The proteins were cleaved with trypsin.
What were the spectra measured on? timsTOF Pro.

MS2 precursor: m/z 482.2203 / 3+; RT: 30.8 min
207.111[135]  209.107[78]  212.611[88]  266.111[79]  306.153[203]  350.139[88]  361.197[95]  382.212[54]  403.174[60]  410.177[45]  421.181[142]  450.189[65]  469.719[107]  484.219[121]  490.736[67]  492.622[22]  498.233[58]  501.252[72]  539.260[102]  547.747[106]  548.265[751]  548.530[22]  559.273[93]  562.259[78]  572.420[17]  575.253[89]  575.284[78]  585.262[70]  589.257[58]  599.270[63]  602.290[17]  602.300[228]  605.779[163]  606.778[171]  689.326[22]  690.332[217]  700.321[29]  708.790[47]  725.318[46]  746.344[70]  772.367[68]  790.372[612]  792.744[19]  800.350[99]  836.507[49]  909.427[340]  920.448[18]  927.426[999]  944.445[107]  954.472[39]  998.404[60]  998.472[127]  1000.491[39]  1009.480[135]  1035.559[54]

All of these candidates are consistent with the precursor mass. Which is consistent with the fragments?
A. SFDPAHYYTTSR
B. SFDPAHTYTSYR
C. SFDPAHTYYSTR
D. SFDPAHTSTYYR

D.

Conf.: 99%
Assignments:
207.111 → a2
350.139 → b3
421.181 → internal-DPAH
484.219 → y3-NH3
490.736 → y8-H2O²⁺
501.252 → y3
539.260 → y9-H2O²⁺
548.265 → y9²⁺
585.262 → y4-NH3
602.290 → y4
605.779 → y10²⁺
689.326 → y5
772.367 → y6-H2O
790.372 → y6
909.427 → y7-H2O
927.426 → y7
998.472 → y8